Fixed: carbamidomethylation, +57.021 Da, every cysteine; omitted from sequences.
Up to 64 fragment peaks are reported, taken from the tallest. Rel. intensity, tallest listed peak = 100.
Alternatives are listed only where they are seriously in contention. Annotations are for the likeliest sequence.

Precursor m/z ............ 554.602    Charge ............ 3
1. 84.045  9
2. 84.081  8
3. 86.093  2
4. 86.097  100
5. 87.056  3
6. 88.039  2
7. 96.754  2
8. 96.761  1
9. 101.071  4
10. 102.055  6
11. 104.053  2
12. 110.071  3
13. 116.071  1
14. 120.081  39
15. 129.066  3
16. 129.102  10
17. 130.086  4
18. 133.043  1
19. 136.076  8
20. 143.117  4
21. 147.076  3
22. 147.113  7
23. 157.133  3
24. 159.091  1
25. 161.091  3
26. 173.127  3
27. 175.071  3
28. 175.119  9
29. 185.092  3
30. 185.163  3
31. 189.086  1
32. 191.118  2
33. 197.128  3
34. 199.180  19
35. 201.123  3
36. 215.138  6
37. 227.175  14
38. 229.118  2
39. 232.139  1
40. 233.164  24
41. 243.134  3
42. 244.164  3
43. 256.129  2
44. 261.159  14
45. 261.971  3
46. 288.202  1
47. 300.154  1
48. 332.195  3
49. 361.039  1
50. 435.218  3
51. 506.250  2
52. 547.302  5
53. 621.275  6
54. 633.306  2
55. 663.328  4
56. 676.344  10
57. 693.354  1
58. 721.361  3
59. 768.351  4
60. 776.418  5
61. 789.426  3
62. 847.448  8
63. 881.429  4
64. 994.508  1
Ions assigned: 175.119 y1, 288.202 y2, 547.302 y4, 676.344 y5, 789.426 y6, 175.071 b2, 147.076 a2, 84.045 imm E-H2O, 86.097 imm L/I, 87.056 imm N, 88.039 imm D, 101.071 imm Q, 102.055 imm E, 104.053 imm M
First choice: SSGGLNNDQIEQMIR
Estimated confidence: 90%
Alternative assignments: none in contention
Elemental formula: C66H112N22O26S; Theoretical neutral mass: 1660.7839 Da; Matched intensity: 38%; Backbone bonds with an ion: 6 of 14; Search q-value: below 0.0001; Measured neutral mass: 1660.784 Da; Order taken from the database: G3-Q9, Q12-M13
Likely co-fragmented peptide: IFAIDINSSK (2+), giving 147.113 y1, 261.159 b2, 332.195 b3, 435.218 y4, 663.328 y6, 776.418 y7, 847.448 y8

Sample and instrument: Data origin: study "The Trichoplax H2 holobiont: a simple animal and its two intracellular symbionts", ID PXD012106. The sample was taken from Trichoplax sp. H2. The sample: material: whole animals. The peptides come from proteins digested with trypsin. Setup: Q Exactive, HCD.